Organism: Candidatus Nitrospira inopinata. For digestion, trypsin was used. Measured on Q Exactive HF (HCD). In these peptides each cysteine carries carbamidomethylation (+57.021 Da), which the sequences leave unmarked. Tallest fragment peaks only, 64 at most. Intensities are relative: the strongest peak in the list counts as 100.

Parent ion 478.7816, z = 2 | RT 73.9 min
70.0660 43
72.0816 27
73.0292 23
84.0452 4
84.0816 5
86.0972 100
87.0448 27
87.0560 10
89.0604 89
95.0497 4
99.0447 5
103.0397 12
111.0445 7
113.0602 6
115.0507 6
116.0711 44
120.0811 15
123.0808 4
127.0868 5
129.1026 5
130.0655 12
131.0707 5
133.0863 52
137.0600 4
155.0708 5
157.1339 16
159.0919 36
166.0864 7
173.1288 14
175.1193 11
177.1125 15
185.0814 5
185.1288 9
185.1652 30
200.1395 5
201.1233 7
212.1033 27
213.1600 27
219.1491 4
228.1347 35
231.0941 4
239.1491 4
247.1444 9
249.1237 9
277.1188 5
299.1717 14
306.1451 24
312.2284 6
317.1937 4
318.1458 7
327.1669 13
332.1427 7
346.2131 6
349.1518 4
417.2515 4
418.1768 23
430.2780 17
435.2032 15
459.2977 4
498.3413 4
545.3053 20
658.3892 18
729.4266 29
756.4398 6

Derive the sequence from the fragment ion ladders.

A precursor at m/z 478.7816 with charge 2+ means a neutral mass of 955.549 Da.

Beginning at water plus a proton (19.018), read the y ions from the C-terminus:
y1 175.1193: +156.1015 = R
y3 317.1937: +142.0744 = possibly A + A
y4 430.2780: +113.0843 = L/I
y5 545.3053: +115.0273 = D
y6 658.3892: +113.0839 = L/I
y7 729.4266: +71.0374 = A
Last y -> MH+ (whole peptide): 227.13 = a gap, perhaps A + R, or L/I + N, or Q + V

The b series is read from the N-terminus and starts from a proton (1.007):
b? 115.0507: +114.0434 = possibly N, or G + G
b? 228.1347: +113.0840 = L/I
b? 299.1717: +71.0370 = A

These singly charged ions give only part of the sequence: {114.0434}LALDL{142.0744}R. L is written for L/I.

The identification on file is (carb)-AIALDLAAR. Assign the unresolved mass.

114.0434 Da is (carb)-A, whose residues add up to 114.043.
142.0744 Da is AA, whose residues add up to 142.074.
Peptide mass: 955.545 Da (calculated).

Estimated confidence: 85%
Interpreted peaks: 86.0972 [Imm-L/I] | 87.0560 [a1] | 115.0507 [b1] | 175.1193 [y1] | 200.1395 [a2] | 228.1347 [b2] | 299.1717 [b3] | 317.1937 [y3] | 430.2780 [y4] | 545.3053 [y5] | 658.3892 [y6] | 729.4266 [y7]